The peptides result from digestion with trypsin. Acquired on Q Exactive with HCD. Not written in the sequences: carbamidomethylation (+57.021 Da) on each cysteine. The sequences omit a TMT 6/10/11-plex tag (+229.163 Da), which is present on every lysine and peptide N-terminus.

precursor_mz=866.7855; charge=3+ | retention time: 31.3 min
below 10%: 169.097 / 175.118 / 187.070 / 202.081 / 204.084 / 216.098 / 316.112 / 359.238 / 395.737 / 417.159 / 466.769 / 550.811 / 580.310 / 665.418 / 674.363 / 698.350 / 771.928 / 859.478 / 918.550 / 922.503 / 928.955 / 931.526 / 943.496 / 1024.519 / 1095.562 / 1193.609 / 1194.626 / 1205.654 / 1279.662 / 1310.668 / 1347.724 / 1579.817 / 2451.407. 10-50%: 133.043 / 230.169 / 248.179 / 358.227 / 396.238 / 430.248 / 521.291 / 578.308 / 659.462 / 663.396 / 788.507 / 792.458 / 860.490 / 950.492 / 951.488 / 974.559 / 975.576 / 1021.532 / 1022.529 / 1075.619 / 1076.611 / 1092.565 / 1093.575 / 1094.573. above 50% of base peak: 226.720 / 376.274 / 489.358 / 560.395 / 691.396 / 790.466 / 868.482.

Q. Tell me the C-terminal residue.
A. That is lysine (K).

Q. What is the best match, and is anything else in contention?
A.
- GAYGIVCAATNSETGEEVAIK (secure, 99%)

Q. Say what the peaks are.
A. y1 (376.274); b5 (691.396); y3 (560.395); b6 (790.466); y2 (489.358); tag ion (230.169); b4 (578.308); b7 iso1 (951.488); y4 (659.462); b7 (950.492); imm C(cam) (133.043); y5 (788.507); b8 (1021.532); b3 (521.291); y8 iso1 (1076.611); y8 (1075.619); y7 iso1 (975.576); a5 (663.396); b9 (1092.565); y7 (974.559); b2 (358.227); b10 iso1 (1194.626); b10 (1193.609); int. GE (187.070); int. NS (202.081); int. TN (216.098); int. ETGE (417.159); int. GEE (316.112); a7 (922.503)

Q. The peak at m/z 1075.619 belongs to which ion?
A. Peak m/z 1075.619 -> y8: the last 8 residues (TGEEVAIK), charge 1+.